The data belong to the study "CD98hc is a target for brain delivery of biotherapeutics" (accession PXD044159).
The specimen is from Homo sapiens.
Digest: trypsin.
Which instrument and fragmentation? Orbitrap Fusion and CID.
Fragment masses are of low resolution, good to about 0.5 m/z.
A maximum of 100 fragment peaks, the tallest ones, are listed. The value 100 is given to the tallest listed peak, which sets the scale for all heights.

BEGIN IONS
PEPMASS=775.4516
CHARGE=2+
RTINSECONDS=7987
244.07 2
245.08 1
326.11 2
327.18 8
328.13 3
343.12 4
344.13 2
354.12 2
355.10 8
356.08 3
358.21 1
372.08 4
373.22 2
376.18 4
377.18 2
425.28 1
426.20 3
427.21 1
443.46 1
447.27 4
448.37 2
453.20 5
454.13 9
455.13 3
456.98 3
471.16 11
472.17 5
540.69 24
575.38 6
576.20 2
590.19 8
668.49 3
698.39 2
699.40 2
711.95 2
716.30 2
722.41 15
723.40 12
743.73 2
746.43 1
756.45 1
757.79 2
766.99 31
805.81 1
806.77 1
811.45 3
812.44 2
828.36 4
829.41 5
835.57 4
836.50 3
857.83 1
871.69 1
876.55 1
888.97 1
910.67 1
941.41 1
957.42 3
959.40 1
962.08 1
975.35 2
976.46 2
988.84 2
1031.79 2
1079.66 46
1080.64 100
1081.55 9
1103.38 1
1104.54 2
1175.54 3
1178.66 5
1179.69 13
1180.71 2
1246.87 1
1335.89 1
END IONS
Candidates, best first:
#1 QSGVVPFIFQAK(+229.16)	0.99
Modifications: a TMT 6/10/11-plex tag on K12
Calculated monoisotopic mass: 1548.8867 Da
Mass error: +1.3 ppm
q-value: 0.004
From protein: Collagen alpha-3(VI) chain (COL6A3, P12111)
Species: Homo sapiens
Precursor neutral mass: 1548.889 Da
Order not shown by the fragments: Q1-V4, P6-F7
Peak labels: 1079.66 -> y7 | 540.69 -> y7^2 | 722.41 -> y4 | 471.16 -> b5 | 454.13 -> b5-NH3 | 590.19 -> y8^2 | 355.10 -> b4-NH3 | 575.38 -> y3 | 453.20 -> b5-H2O | 1178.66 -> y8 | 835.57 -> y5 | 447.27 -> y2 | 372.08 -> b4 | 376.18 -> y1 | 828.36 -> b8 | 455.13 -> b5-NH3 isotope | 811.45 -> b8-NH3 | 957.42 -> b9-H2O | 975.35 -> b9 | 976.46 -> b9 isotope | 576.20 -> y3 isotope | 448.37 -> y2 isotope